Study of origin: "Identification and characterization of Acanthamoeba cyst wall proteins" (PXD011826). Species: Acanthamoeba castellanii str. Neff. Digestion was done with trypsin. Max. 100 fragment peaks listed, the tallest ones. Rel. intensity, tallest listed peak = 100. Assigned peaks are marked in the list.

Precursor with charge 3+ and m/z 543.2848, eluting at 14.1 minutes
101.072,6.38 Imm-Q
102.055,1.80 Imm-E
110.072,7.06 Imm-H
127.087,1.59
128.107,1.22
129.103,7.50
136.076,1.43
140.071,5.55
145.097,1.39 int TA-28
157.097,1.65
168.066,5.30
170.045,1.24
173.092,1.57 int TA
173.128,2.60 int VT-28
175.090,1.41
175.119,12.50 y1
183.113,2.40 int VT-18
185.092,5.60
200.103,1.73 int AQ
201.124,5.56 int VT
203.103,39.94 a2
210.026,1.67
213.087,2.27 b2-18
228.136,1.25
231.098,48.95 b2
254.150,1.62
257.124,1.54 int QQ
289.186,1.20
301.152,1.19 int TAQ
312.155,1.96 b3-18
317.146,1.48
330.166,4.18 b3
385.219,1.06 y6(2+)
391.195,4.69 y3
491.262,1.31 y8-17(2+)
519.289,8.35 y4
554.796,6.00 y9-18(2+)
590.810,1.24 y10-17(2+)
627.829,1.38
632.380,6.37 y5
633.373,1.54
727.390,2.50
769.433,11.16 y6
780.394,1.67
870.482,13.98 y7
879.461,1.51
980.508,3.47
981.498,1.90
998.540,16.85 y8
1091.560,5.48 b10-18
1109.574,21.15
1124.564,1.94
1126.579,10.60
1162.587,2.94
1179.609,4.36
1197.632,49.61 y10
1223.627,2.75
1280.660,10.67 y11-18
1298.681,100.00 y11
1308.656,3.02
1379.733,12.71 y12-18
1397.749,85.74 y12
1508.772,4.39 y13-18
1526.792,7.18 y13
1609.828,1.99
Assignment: TEVTAQQTHLKTDR
Assignment confidence: 99%
Other candidates: nothing close
Error: +0.0 ppm
Explained intensity: 83%
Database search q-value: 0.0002
Source protein: Uncharacterized protein (ACA1_296050, L8HLH1)
Residues: 262-275
Species: Acanthamoeba castellanii
Order not shown by the fragments: A5-Q6, T12-D13